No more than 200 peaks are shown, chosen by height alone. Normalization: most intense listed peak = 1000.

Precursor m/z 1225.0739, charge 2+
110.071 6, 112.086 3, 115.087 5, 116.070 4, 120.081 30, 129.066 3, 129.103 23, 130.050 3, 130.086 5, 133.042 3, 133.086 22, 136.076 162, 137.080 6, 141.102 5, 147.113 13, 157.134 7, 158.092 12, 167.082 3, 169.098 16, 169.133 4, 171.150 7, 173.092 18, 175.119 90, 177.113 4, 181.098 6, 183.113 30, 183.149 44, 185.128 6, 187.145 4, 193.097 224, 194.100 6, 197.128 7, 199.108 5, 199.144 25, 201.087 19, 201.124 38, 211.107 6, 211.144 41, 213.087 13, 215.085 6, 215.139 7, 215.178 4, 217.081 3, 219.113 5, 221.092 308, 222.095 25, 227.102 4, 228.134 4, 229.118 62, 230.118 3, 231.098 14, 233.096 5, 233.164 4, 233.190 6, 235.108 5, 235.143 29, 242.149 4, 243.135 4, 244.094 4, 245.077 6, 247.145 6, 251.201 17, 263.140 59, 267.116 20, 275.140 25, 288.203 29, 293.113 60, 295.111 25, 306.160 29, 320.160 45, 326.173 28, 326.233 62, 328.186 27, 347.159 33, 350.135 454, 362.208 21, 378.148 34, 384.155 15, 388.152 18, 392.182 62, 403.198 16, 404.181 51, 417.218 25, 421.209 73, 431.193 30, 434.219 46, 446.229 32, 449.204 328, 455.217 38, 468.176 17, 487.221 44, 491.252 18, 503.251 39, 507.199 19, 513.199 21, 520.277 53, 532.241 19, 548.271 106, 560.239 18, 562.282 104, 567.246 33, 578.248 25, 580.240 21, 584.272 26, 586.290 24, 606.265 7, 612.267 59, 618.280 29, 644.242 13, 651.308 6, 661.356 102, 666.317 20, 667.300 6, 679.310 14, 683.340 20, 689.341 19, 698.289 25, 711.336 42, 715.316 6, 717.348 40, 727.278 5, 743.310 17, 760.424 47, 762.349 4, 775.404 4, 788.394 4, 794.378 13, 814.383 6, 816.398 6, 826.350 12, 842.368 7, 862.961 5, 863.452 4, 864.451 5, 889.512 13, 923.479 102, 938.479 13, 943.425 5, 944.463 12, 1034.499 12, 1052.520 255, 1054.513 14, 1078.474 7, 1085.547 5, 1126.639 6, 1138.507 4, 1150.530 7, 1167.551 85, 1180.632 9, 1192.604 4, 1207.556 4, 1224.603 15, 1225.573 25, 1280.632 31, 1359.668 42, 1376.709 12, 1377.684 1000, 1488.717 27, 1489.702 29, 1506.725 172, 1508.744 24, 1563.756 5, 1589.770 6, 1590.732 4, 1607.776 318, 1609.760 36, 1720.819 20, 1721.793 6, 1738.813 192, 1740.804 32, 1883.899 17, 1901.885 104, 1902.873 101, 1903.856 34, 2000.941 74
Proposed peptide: GYEVVYMTEPIDEYVVQQMR - almost certain, 99%
PTMs: none | Calculated monoisotopic mass: 2448.1341 Da | Precursor mass error: -0.4 ppm | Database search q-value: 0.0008 | Precursor neutral mass: 2448.133 Da | Order not shown by the fragments: G1-Y2, Y14-V16
Matched peaks:
112.086,immonium R-17
136.076,immonium Y
137.080,immonium Y iso1
158.092,y1-17
171.150,int. VV-28
175.119,y1
183.149,int. PI-28
193.097,a2
194.100,a2 iso1
199.108,int. EP-28
199.144,int. VV
201.124,int. EV-28
211.107,int. EV-18
211.144,int. PI
213.087,int. TE-18
215.085,int. MT-18
217.081,int. DE-28
221.092,b2
222.095,b2 iso1
227.102,int. EP
228.134,int. VQ
229.118,int. EV
231.098,int. TE
233.096,int. MT
235.143,int. VY-28
245.077,int. DE
263.140,int. VY
267.116,int. YM-28
293.113,int. YE
295.111,int. YM
306.160,y2
326.173,int. PID
328.186,int. EVV
350.135,b3
362.208,int. VVY
392.182,int. YEV
421.209,a4
431.193,b4-18
434.219,y3
449.204,b4
455.217,int. EPID
491.252,int. YEVV
520.277,a5
548.271,b5
562.282,y4
618.280,int. PIDEY
683.340,a6
689.341,y11^2
711.336,b6
717.348,int. PIDEYV
923.479,y7
943.425,b8
1052.520,y8
1150.530,y9-17
1167.551,y9
1280.632,y10
1359.668,y11-18
1377.684,y11
1488.717,y12-18
1489.702,y12-17
1506.725,y12
1589.770,y13-18
1607.776,y13
1720.819,y14-18
1721.793,y14-17
1738.813,y14
1901.885,y15
1902.873,y15 iso1
2000.941,y16

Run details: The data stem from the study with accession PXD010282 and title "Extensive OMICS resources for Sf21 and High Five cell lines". The study's record names Spodoptera frugiperda and Trichoplusia ni. Sample details: strain: Sf21; material: cells; extract: tryptic peptides, high pH reversed-phase prefractionated; method: MaxQuant Andromeda peak list, HCD FTMS. The sample was digested using trypsin. The software merged each recognised isotope cluster into one peak at charge 1.